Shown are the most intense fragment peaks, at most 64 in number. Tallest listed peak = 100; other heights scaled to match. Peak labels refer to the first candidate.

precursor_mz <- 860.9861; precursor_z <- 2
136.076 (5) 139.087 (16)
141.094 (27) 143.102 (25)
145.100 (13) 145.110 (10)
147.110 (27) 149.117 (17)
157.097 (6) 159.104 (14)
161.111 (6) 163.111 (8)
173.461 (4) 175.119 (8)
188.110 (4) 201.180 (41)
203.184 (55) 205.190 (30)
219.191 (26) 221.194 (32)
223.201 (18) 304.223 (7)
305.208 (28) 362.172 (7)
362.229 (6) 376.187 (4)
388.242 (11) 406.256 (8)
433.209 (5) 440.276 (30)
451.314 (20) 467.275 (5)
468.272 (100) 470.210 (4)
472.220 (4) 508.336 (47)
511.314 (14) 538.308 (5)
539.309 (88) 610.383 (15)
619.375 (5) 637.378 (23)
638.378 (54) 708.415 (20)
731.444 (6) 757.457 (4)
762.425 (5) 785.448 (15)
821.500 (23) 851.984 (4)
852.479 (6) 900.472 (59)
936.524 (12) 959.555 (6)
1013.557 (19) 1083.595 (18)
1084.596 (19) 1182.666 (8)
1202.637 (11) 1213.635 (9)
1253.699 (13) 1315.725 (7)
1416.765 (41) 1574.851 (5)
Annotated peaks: 451.314 is y1; 508.336 is y2; 637.378 is y3; 708.415 is y4; 821.500 is y5; 936.524 is y6; 1083.595 is y7; 1182.666 is y8; 1253.699 is y9; 468.272 is b1; 539.309 is b2; 638.378 is b3; 785.448 is b4; 900.472 is b5; 1013.557 is b6; 1084.596 is b7; 1213.635 is b8; 619.375 is y3-H2O; 440.276 is a1; 511.314 is a2; 610.383 is a3; 757.457 is a4; 851.984 is prec-H2O^2; 852.479 is prec-NH3^2; 362.172 is internal-VFD; 376.187 is internal-FDL; 433.209 is internal-AVFD; 136.076 is Y immonium
Possible sequences: {"[+304.2054]-YAVFDLAEGK[+304.2054]": "confident, 99%"}
Modified residues: an iTRAQ 8-plex tag on the N-terminus and an iTRAQ 8-plex tag on K10
Theoretical neutral mass: 1719.9657 Da
Share of listed intensity explained: 54%
Bonds covered: 9 of 9
Residues whose order the peaks leave open: none

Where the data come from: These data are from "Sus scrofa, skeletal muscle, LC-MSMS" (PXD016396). Sampled organism(s): Sus scrofa domesticus. The sample: run type: fraction series; strain: Duroc x Landrace x Large White crossbred; material: longissimus dorsi skeletal muscle; multiplexed diets: control (1.31% lysine), lysine deficiency (0.83% lysine), lysine rescue, pooled reference; fraction: 14. Digestion enzyme: trypsin. Mass spectrometer Orbitrap Fusion, fragmentation HCD.